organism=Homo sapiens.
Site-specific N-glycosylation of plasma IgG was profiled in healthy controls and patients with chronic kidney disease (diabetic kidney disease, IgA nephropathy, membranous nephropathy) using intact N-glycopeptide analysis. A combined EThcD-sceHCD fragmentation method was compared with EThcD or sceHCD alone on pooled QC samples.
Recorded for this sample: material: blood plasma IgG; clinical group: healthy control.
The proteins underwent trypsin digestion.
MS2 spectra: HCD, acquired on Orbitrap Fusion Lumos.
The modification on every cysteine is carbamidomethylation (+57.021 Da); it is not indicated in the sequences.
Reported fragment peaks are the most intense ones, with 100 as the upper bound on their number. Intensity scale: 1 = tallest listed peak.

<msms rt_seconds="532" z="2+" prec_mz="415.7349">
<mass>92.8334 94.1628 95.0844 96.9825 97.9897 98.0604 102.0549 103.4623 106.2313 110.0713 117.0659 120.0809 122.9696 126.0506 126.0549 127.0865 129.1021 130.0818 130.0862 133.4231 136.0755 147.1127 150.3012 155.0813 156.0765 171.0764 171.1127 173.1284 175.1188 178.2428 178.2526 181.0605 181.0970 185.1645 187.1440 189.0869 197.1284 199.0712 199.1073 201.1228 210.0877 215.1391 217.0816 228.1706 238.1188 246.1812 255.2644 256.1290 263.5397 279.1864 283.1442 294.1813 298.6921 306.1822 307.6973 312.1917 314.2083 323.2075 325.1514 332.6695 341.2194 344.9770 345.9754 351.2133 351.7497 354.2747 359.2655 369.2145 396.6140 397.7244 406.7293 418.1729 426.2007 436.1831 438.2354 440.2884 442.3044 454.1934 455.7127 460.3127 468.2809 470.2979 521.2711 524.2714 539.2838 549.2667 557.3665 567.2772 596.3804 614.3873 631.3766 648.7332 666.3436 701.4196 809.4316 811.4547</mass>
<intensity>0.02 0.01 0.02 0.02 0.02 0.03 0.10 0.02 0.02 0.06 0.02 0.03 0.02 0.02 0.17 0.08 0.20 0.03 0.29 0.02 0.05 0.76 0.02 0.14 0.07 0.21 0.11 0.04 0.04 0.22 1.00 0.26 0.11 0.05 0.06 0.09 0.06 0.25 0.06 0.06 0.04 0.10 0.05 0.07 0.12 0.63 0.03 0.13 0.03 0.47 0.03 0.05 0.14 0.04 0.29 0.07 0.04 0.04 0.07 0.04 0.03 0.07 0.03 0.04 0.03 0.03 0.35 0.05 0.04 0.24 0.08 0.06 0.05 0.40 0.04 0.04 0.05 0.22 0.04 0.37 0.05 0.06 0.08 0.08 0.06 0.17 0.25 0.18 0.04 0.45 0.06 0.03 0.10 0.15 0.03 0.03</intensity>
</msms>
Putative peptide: ESGPTLVK, very high
Modifications: none
Formula: C36H63N9O13
Error: +0.9 ppm
Backbone bonds with an ion: 7 of 7
Protein match: Immunoglobulin heavy variable 2-5 (IGHV2-5, P01817)
Location: 25-32
Order not shown by the fragments: none
Matched peaks: a1 (102.0549), GP-28 internal (127.0865), y1-18 (129.1021), y1-17 (130.0862), y1 (147.1127), GP internal (155.0813), PT-28 internal (171.1127), PT-18 internal (181.0970), TL-28 internal (187.1440), a2 (189.0869), TL-18 internal (197.1284), b2-18 (199.0712), PT internal (199.1073), TL internal (215.1391), b2 (217.0816), y2-18 (228.1706), GPT-18 internal (238.1188), y2 (246.1812), GPT internal (256.1290), y5^2 (279.1864), PTL-18 internal (294.1813), y6-18^2 (298.6921), y6^2 (307.6973), PTL internal (312.1917), TLV internal (314.2083), y7^2 (351.2133), y3 (359.2655), GPTL internal (369.2145), precursor-18^2 (406.7293), y4-18 (442.3044), b5-18 (454.1934), y4 (460.3127), y5 (557.3665), b6-18 (567.2772), y6-18 (596.3804), y6 (614.3873), b7-18 (666.3436), y7 (701.4196)